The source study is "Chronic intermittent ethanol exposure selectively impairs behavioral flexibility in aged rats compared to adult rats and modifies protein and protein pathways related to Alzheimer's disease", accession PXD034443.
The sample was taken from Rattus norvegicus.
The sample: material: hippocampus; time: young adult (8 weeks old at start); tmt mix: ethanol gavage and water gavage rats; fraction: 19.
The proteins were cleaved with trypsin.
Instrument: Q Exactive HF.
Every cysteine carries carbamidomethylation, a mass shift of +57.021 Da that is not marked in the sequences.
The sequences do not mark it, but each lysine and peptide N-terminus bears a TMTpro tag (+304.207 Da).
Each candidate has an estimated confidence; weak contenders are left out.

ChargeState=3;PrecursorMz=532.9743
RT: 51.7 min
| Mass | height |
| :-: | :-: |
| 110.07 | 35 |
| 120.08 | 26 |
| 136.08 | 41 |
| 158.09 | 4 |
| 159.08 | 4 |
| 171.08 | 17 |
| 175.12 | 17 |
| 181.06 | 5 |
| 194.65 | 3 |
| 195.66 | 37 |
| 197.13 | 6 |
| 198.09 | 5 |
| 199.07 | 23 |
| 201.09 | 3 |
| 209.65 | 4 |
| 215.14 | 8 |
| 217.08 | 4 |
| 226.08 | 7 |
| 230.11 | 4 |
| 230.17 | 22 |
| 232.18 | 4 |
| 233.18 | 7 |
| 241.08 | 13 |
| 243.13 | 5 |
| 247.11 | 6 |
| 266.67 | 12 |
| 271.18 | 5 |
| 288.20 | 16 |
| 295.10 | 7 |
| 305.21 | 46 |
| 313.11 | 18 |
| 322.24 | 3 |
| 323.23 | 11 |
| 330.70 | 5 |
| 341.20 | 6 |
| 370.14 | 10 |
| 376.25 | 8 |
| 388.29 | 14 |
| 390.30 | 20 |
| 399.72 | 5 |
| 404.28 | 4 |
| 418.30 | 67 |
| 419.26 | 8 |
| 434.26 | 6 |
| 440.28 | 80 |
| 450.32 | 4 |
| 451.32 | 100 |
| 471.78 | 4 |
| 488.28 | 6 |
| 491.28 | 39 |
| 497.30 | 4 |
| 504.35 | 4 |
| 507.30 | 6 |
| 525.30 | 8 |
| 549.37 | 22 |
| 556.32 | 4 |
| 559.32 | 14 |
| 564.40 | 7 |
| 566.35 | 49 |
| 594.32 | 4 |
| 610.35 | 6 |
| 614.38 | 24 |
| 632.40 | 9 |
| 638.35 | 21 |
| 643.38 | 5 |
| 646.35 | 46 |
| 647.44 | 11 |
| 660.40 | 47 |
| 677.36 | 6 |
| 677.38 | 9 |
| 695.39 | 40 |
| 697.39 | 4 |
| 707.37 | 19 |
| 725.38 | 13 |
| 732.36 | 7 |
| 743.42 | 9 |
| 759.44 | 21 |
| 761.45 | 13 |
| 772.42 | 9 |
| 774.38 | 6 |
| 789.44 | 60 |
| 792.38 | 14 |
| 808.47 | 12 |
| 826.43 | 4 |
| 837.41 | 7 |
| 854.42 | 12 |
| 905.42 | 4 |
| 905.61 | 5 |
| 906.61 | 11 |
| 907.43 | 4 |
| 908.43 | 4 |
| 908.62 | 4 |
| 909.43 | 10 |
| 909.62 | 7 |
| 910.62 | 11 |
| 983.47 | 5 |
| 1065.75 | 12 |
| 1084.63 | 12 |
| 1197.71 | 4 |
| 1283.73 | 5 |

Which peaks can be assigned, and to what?
305.21 intact tag; 390.30 a1; 418.30 b1; 451.32 y1; 504.35 a2; 566.35 y2; 632.40 a3; 643.38 b3-17; 660.40 b3; 677.38 y3-18; 695.39 y3; 761.45 a4; 772.42 b4-17; 789.44 b4; 808.47 y4

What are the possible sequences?
  INQELEDK (99%)

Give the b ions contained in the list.
b1, b3 and b4.